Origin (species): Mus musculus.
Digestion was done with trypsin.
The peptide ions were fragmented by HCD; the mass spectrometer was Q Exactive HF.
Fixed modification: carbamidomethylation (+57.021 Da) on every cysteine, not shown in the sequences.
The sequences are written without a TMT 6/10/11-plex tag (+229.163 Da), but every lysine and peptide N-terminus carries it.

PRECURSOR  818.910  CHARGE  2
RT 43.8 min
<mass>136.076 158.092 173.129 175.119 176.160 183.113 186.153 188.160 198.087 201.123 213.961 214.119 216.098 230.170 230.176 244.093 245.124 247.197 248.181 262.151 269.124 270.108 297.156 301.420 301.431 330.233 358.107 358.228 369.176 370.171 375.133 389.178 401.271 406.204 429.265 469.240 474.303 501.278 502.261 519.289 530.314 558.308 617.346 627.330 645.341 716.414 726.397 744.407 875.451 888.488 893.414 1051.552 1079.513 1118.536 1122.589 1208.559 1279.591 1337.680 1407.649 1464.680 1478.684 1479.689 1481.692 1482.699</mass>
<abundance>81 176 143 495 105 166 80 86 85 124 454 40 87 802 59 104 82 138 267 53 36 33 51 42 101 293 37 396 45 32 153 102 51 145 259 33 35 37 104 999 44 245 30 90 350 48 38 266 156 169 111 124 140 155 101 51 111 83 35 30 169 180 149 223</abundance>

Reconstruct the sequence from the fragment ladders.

The precursor appears at m/z 818.910 with charge 2+; its neutral mass is 1635.805 Da.

y ions: C-terminus first, starting mass water plus a proton (19.018):
y1 175.119: +156.101 = R
y2 262.151: +87.032 = S
y4 406.204: +144.053 = tentatively G + S, order unknown
y5 519.289: +113.085 = L/I
y(n) 893.414: +374.125 = an open gap
y(n) 1079.513: +186.099 = tentatively W, or S + V, order unknown
y(n) 1208.559: +129.046 = E
y(n) 1279.591: +71.032 = A
Step from the last y ion to MH+: 357.22 = Q with the terminal +229.16

The b ladder begins at 1.007 (a proton) and is read from the N-terminus:
b1 358.228: +357.221 = Q with the terminal +229.16
b2 429.265: +71.037 = A
b3 558.308: +129.043 = E
b4 645.341: +87.033 = S
b5 744.407: +99.066 = V
b6 875.451: +131.044 = M
b8 1118.536: +243.085 = tentatively D + Q, or E + N, or G + W, order unknown

That gives QAESVM[243.085]L[144.053]SR; these steps do not settle the rest. Any L could be I.

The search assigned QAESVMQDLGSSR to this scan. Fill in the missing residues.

243.085 = QD (calculated 243.086)
144.053 = GS (calculated 144.053)
Calculated mass 1635.809 Da; observed 1635.805 Da.

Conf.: near certain
Assignments: y1 +R at 175.119, y2 +S at 262.151, y4 +GS at 406.204, y5 +L at 519.289, y8 +MQD at 893.414, y10 +SV at 1079.513, y11 +E at 1208.559, y12 +A at 1279.591, b1 +Q at 358.228, b2 +A at 429.265, b3 +E at 558.308, b4 +S at 645.341, b5 +V at 744.407, b6 +M at 875.451, b8 +QD at 1118.536, y1-NH3 at 158.092, y2-NH3 at 245.124, y4-NH3 at 389.178, y5-H2O at 501.278, y5-NH3 at 502.261, b4-H2O at 627.330, b5-H2O at 726.397, a1 at 330.233, a2 at 401.271, a3 at 530.314, a4 at 617.346, a5 at 716.414, internal QD-CO at 216.098, internal QD at 244.093, internal MQD at 375.133, whole tag at 230.170